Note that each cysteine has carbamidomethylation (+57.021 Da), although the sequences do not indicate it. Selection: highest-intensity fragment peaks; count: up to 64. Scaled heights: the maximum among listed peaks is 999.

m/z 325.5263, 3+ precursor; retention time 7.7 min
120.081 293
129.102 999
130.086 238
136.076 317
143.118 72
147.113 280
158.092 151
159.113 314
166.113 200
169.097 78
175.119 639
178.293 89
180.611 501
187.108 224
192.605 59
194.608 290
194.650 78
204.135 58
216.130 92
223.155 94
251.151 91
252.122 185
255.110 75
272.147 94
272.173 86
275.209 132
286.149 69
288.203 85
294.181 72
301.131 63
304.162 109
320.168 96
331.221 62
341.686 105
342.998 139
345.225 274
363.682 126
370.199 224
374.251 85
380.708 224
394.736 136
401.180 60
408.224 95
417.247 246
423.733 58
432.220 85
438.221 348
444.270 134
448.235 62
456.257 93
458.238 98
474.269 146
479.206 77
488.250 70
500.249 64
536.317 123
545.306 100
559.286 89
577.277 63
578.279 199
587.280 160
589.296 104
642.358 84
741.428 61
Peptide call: SVRDEIKK (confidence 0.99)
Formula: C41H75N13O14
Bonds covered: 6 of 7
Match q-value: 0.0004
Measured neutral mass: 973.557 Da
Order taken from the database: R3-D4
Matched peaks: 129.102 -> y1-H2O, 130.086 -> y1-NH3, 147.113 -> y1, 159.113 -> a2, 169.097 -> b2-H2O, 187.108 -> b2, 194.650 -> y3++, 275.209 -> y2, 394.736 -> y6++, 444.270 -> y7++, 458.238 -> b4, 559.286 -> a5, 587.280 -> b5

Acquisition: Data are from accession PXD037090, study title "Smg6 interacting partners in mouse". The sample comes from Mus musculus. Experimental condition: material: chromatoid body from testis; genotype: Smg6 germ-cell conditional knockout (Ngn3-Cre); extract: DDX4 immunoprecipitation (chromatoid body isolation). The proteins were cleaved with trypsin. Instrument and fragmentation method: LTQ Orbitrap Elite, HCD.